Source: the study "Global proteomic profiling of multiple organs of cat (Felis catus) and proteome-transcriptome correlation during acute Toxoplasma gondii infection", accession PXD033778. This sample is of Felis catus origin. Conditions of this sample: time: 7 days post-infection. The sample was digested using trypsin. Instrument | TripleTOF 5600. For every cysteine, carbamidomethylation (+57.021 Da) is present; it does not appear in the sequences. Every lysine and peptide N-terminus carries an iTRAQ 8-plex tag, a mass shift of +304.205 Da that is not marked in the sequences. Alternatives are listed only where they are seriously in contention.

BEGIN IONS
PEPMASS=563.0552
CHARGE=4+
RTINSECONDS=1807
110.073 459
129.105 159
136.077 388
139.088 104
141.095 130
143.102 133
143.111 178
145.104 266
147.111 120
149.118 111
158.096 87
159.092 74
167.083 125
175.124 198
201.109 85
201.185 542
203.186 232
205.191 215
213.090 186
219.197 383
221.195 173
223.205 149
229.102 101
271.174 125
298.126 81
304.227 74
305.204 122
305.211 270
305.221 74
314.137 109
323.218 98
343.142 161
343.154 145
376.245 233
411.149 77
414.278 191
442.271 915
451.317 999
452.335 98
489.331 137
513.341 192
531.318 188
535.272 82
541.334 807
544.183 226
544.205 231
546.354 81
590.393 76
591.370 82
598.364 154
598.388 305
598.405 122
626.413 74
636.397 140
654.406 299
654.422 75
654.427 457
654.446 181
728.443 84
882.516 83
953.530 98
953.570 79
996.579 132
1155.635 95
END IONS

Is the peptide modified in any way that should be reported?
No, none.

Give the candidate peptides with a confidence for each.
HVIPMNPNTDDLFK [90%]

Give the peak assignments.
- 110.073: imm. H
- 271.174: b2++
- 305.211: intact tag
- 343.142: PMN internal
- 376.245: b4++
- 414.278: a1
- 442.271: b1
- 451.317: y1
- 513.341: a2
- 541.334: b2
- 598.388: y2
- 654.422: b3
- 882.516: b5

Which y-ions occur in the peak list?
y1 and y2.